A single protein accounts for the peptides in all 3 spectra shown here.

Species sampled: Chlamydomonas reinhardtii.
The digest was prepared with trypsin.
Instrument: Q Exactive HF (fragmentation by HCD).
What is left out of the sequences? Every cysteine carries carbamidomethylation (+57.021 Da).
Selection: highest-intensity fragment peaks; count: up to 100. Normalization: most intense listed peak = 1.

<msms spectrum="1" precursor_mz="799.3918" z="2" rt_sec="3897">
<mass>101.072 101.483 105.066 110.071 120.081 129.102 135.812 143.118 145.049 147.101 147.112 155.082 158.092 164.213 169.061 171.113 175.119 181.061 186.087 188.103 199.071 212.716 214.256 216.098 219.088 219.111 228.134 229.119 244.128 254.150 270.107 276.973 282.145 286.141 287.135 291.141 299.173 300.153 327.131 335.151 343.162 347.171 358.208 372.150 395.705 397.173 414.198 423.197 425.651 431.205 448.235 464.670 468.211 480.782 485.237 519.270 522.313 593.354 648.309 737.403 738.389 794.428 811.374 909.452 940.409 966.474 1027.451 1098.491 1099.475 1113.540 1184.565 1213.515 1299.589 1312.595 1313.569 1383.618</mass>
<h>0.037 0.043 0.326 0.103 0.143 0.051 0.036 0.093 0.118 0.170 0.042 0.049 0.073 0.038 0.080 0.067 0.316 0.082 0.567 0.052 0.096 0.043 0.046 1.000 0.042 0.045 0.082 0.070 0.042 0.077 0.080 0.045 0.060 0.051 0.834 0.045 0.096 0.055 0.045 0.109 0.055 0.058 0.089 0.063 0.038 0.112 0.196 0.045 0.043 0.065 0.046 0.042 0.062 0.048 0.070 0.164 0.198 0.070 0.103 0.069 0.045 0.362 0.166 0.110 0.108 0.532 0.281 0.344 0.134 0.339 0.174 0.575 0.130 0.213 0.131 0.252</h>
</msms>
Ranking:
#1 ANLDAFGDGGSAPLHR (near certain)
Fragment ions:
110.071  immonium H
120.081  immonium F
158.092  a2
169.061  b2-NH3
175.119  y1
186.087  b2
282.145  b3-NH3
299.173  b3
300.153  LDA internal
343.162  NLD internal
397.173  b4-NH3
414.198  b4
468.211  b5-NH3
485.237  b5
522.313  y4
593.354  y5
737.403  y7
794.428  y8
909.452  y9
966.474  y10
1113.540  y11
Probably mixed in: SQAVDASEYEALCR (2+), giving b2 216.098, b3 287.135, y2 335.151, y3 448.235, y4 519.270, y5 648.309, y6 811.374, y8 1027.451, y9 1098.491, y10 1213.515, y12 1383.618

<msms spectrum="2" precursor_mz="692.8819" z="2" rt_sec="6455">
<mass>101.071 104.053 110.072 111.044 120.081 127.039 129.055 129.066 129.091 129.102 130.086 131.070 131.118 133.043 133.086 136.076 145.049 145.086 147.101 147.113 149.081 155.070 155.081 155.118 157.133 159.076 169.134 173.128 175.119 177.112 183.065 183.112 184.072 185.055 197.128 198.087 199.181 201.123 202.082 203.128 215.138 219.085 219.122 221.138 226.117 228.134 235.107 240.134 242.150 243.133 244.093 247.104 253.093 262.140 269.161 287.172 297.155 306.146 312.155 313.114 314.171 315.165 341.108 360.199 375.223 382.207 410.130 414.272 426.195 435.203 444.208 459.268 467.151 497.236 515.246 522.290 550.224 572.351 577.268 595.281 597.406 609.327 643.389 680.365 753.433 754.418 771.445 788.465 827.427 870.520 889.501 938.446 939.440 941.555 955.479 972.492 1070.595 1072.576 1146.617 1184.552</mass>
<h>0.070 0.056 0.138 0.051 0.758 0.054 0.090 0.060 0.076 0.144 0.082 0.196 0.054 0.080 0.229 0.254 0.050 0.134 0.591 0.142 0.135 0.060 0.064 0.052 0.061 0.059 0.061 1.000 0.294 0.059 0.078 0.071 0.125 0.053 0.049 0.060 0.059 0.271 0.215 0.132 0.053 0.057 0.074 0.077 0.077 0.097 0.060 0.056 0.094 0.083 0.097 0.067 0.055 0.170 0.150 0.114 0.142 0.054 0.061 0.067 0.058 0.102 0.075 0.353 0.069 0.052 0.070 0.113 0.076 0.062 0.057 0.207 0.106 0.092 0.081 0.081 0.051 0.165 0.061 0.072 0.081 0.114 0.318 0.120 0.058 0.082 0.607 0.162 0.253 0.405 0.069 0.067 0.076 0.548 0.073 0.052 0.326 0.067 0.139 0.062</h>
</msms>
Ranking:
#1 GGSLEAVQALVGQR (near certain)
Fragment ions:
101.071  immonium Q
175.119  y1
184.072  b3-H2O
202.082  b3
287.172  a4
297.155  b4-H2O
314.171  LEA internal
315.165  b4
360.199  y3
426.195  b5-H2O
444.208  b5
459.268  y4
497.236  b6-H2O
515.246  b6
572.351  y5
643.389  y6
754.418  y7-NH3
771.445  y7
870.520  y8
941.555  y9
1070.595  y10
Probably mixed in: SLNNQFASFIDK (2+), giving y1 147.113, b2 201.123, y2 262.140, y3 375.223, y4 522.290, y5 609.327, y6 680.365, y7 827.427

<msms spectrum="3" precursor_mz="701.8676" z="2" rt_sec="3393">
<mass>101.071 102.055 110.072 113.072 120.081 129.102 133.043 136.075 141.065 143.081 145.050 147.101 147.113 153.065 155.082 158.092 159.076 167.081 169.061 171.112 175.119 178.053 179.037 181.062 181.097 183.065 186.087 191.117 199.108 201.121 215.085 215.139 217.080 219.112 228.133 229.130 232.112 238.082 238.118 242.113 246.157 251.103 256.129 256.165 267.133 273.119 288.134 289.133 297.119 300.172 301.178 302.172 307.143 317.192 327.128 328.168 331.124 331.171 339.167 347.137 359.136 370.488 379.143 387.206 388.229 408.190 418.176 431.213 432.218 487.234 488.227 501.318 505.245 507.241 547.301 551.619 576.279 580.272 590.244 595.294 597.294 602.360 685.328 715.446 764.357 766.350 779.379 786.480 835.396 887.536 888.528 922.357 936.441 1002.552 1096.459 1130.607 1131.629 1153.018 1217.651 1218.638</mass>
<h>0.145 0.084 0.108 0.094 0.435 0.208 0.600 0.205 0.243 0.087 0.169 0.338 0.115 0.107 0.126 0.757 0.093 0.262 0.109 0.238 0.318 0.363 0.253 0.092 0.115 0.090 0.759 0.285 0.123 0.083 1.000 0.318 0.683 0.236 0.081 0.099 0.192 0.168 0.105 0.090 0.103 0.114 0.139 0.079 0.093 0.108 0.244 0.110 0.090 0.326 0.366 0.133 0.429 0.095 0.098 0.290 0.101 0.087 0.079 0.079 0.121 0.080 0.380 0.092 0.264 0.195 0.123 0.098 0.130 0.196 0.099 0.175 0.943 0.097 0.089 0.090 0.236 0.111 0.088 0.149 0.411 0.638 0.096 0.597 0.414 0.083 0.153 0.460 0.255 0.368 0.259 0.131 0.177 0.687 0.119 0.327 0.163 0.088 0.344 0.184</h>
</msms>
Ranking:
#1 NASQDTALTLAAAR (near certain)
Fragment ions:
101.071  immonium Q
158.092  a2
169.061  b2-NH3
175.119  y1
186.087  b2
229.130  y2-NH3
246.157  y2
256.165  LAA internal
273.119  b3
317.192  y3
331.124  SQD internal
388.229  y4
501.318  y5
602.360  y6
715.446  y7
786.480  y8
887.536  y9
1002.552  y10
1130.607  y11
1217.651  y12

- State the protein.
  Uncharacterized protein (CHLRE_04g217908v5, A0A2K3DTD6).